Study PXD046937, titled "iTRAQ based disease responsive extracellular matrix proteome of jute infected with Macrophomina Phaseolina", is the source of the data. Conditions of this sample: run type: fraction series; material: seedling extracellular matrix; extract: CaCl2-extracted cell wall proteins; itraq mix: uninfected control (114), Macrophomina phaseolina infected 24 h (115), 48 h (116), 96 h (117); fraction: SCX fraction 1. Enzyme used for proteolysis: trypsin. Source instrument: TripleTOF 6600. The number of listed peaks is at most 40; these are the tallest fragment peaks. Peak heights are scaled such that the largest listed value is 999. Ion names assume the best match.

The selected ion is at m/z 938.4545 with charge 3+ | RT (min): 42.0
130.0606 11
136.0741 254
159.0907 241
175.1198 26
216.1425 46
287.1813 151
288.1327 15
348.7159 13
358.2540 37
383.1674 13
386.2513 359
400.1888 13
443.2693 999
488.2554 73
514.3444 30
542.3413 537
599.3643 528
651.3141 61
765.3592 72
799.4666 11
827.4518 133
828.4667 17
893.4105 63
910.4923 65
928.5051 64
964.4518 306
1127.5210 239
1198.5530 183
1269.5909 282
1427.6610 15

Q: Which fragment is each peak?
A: b4+ = 443.2693, b5+ = 542.3413, b6+ = 599.3643, b3+ = 386.2513, y8+ = 964.4518, y11+ = 1269.5909, imm Y = 136.0741, imm W = 159.0907, y9+ = 1127.5210, y10+ = 1198.5530, b2+ = 287.1813, b8+ = 827.4518, y4+ = 488.2554, y6+ = 765.3592, b9-H2O+ = 910.4923, b9+ = 928.5051, y7+ = 893.4105, y5+ = 651.3141, b1+ = 216.1425, a3+ = 358.2540, a5+ = 514.3444, y1+ = 175.1198, int TW = 288.1327, b13-H2O+ = 1427.6610, y3-NH3+ = 400.1888

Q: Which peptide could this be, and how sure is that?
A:
1) [iTRAQ4plex]-AAVGVGPMTWDDTVAAYAQNYANQR (99%)

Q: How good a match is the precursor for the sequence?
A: +2.0 ppm, based on a calculated m/z of 938.4526.

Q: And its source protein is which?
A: Pathogenesis-related protein 1 (COLO4_17813, A0A1R3JBH6), residues 40 to 64.